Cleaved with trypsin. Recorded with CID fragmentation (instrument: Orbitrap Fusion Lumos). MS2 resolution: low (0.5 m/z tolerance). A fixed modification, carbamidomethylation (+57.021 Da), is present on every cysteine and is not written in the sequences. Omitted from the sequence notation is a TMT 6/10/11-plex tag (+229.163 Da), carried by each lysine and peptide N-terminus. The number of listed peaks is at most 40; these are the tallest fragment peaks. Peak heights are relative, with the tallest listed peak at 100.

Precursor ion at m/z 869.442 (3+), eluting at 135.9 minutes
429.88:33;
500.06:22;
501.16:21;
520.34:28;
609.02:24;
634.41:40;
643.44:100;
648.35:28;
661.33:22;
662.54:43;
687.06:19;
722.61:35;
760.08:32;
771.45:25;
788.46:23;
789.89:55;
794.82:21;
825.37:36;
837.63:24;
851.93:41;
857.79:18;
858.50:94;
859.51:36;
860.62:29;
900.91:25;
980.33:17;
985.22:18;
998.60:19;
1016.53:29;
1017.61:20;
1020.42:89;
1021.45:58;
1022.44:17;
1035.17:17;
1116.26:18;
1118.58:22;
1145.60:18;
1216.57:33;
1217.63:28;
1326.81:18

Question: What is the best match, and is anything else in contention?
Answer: AAECPDFPVSSAEGTPIQGSK
How sure: almost certain, 99%
Could also be: none found

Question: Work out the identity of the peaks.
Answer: 429.88 y6^2; 520.34 y3; 609.02 y10^2; 643.44 b10-H2O^2 or y11-H2O^2; 648.35 y4; 661.33 b4; 687.06 y12-H2O^2 or b11-H2O^2; 722.61 b12-H2O^2; 858.50 y6; 859.51 y6+i; 980.33 b17^2; 998.60 y8-H2O; 1016.53 y8; 1017.61 y8+i; 1020.42 b7; 1021.45 b7+i; 1035.17 b18-H2O^2; 1116.26 b20^2; 1145.60 y9; 1216.57 b9 or y10

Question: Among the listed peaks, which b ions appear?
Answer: b4, b7, b17 and b20.

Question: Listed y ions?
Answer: y3, y4, y6, y8, y9 and y10.

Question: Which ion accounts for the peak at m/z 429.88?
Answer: m/z 429.88: y6^2, the last 6 residues (PIQGSK), charge 2+.

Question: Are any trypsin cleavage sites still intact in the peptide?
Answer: There are none.